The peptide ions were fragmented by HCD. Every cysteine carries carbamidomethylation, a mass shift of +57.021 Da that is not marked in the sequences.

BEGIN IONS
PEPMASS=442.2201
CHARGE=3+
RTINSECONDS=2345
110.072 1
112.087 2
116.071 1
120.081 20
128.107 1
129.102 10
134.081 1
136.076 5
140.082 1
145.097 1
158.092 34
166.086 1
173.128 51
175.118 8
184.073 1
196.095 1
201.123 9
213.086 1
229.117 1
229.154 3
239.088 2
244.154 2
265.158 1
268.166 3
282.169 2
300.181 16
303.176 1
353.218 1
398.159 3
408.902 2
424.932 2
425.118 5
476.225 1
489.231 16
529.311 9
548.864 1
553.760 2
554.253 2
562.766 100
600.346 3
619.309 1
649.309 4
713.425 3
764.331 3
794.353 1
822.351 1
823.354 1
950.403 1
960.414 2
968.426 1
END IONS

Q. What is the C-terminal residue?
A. Arginine (R)

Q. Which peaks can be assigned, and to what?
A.
562.766	y9++
173.128	a2
158.092	y1-NH3
120.081	Imm-F
489.231	y8++
201.123	b2
175.118	y1
649.309	y5
764.331	y6
112.087	Imm-R-NH3
553.760	y9-H2O++
554.253	y9-NH3++
619.309	y10++
476.225	FGRD internal
303.176	y2

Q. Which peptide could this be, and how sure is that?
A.
1. SLFGRDCSVQR (confidence 0.99)